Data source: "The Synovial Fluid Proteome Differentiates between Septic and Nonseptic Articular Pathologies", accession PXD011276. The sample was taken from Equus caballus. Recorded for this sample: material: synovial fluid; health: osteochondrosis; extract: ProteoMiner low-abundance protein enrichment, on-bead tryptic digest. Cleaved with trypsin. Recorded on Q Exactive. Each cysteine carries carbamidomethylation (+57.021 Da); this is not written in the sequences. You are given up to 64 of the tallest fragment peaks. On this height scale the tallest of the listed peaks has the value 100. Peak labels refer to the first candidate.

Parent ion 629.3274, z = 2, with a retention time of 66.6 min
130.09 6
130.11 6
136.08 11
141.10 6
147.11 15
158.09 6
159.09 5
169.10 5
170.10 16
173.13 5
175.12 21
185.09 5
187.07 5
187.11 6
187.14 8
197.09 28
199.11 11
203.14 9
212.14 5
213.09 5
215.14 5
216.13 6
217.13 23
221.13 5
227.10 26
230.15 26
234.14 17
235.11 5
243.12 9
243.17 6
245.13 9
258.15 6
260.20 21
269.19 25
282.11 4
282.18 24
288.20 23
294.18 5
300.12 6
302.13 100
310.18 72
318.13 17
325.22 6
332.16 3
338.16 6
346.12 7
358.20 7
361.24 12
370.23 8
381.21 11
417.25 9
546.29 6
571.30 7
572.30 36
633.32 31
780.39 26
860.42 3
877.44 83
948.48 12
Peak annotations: 175.12 is y1+, 288.20 is y2+, 417.25 is y3+, 546.29 is y4+, 633.32 is y5+, 780.39 is y6+, 877.44 is y7+, 948.48 is y8+, 197.09 is b2+, 310.18 is b3+, 381.21 is b4+, 158.09 is y1-NH3+, 860.42 is y7-NH3+, 169.10 is a2+, 282.18 is a3+, 217.13 is internal PF-CO, 235.11 is internal FS, 245.13 is internal PF, 332.16 is internal PFS, 346.12 is internal SEE
Peptide candidates:
1. VN(-17.03)LAPFSEELR, probability 0.75